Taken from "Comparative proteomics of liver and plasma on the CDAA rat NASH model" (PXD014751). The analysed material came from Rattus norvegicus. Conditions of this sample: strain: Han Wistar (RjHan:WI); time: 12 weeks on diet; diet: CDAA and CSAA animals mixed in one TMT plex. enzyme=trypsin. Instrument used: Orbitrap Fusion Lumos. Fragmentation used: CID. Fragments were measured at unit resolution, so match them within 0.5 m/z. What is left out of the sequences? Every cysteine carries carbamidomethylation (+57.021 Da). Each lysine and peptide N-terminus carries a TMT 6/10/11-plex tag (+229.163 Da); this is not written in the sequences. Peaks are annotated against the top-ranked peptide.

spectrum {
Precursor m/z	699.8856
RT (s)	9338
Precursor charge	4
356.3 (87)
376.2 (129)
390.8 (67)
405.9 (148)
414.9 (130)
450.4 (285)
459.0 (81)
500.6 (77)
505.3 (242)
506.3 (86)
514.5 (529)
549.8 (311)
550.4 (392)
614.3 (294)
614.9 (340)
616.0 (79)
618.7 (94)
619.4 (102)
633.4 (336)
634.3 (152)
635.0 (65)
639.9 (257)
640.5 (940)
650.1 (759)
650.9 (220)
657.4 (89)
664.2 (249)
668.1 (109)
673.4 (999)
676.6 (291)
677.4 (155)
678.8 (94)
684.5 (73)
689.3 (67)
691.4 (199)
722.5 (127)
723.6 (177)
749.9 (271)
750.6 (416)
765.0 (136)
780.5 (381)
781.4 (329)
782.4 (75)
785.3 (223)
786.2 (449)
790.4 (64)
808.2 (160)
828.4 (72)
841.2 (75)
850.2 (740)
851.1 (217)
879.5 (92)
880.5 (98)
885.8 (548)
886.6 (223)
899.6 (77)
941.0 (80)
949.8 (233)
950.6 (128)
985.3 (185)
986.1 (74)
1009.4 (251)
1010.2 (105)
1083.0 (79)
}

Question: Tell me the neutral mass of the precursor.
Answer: Result 2795.513 Da; calc: (m/z − 1.00728) × 4.

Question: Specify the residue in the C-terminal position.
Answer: Lysine (K)

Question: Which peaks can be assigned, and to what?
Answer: 376.2 is y1, 505.3 is y2, 633.4 is y3, 780.5 is y4, 390.8 is y4 2+, 879.5 is y5, 676.6 is y7 2+, 749.9 is y8 2+, 785.3 is y9 2+, 850.2 is y10 2+, 885.8 is y11 2+, 949.8 is y12 2+, 985.3 is y13 2+, 657.4 is y13 3+, 828.4 is b5, 414.9 is b5 2+, 899.6 is b6, 450.4 is b6 2+, 514.5 is b7 2+, 549.8 is b8 2+, 614.3 is b9 2+, 650.1 is b10 2+, 723.6 is b11 2+, 673.4 is b14 3+, 765.0 is b16 3+, 841.2 is y10-H2O 2+, 950.6 is b13-H2O 2+, 506.3 is y2 isotope, 634.3 is y3 isotope

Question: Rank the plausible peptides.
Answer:
- NHFTVAQAEAFDKVFQEK (prob. 0.99)

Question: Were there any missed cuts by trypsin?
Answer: 1, on the C-terminal side of K13.